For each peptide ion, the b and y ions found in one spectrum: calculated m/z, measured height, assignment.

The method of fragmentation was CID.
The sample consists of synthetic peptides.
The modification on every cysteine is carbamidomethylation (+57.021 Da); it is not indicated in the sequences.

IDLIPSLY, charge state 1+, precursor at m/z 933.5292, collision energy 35
479.250/100 [y4],
752.455/38 [b7],
639.371/10 [b6],
455.286/4 [b4],
295.165/3 [y2],
592.334/3 [y5],
342.202/2 [b3],
705.418/1 [y6]

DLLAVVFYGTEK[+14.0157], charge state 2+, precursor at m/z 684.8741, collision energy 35
857.440/100 [y7],
758.372/94 [y6],
611.304/84 [y5],
512.308/59 [b5],
448.240/40 [y4],
956.509/37 [y8],
413.239/35 [b4],
921.508/33 [b8],
1027.546/28 [y9],
342.202/18 [b3],
978.529/17 [b9],
391.219/16 [y3],
570.819/11 [y10²⁺],
229.118/7 [b2],
1140.630/7 [y10],
290.171/3 [y2],
1079.577/3 [b10],
627.361/2 [y11²⁺],
514.277/1 [y9²⁺],
1208.620/1 [b11]

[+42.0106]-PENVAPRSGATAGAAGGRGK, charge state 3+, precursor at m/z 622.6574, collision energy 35
692.874/100 [y16²⁺],
657.355/49 [y15²⁺],
482.225/38 [b4],
799.430/31 [y18²⁺],
474.278/26 [y5],
545.315/24 [y6],
673.374/24 [y8],
742.408/23 [y17²⁺],
383.156/20 [b3],
553.262/15 [b5],
863.951/14 [y19²⁺],
475.738/7 [b9²⁺],
744.411/7 [y9],
269.113/6 [b2],
337.191/6 [y8²⁺],
372.709/5 [y9²⁺],
417.257/5 [y4],
616.353/5 [y7],
273.161/3 [y6²⁺],
423.233/3 [y10²⁺],
608.829/3 [y14²⁺],
831.919/3 [b18²⁺],
845.459/3 [y10],
1021.506/3 [b10],
308.680/2 [y7²⁺],
661.328/2 [b14²⁺],
1122.554/2 [b11],
1193.591/2 [b12],
511.257/1 [b10²⁺],
530.778/1 [y13²⁺],
561.781/1 [b11²⁺],
597.299/1 [b12²⁺],
625.810/1 [b13²⁺]

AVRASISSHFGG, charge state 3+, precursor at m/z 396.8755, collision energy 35
591.252/100 [y6],
296.130/69 [y6²⁺],
598.367/29 [b6],
504.220/26 [y5],
299.687/25 [b6²⁺],
485.283/25 [b5],
509.757/25 [y10²⁺],
343.203/18 [b7²⁺],
557.294/13 [b11²⁺],
352.672/10 [y7²⁺],
455.249/10 [b9²⁺],
243.145/6 [b5²⁺],
528.783/6 [b10²⁺],
327.214/5 [b3],
559.291/5 [y11²⁺],
704.336/5 [y7],
280.129/4 [y3],
417.188/4 [y4],
171.113/3 [b2],
386.719/3 [b8²⁺]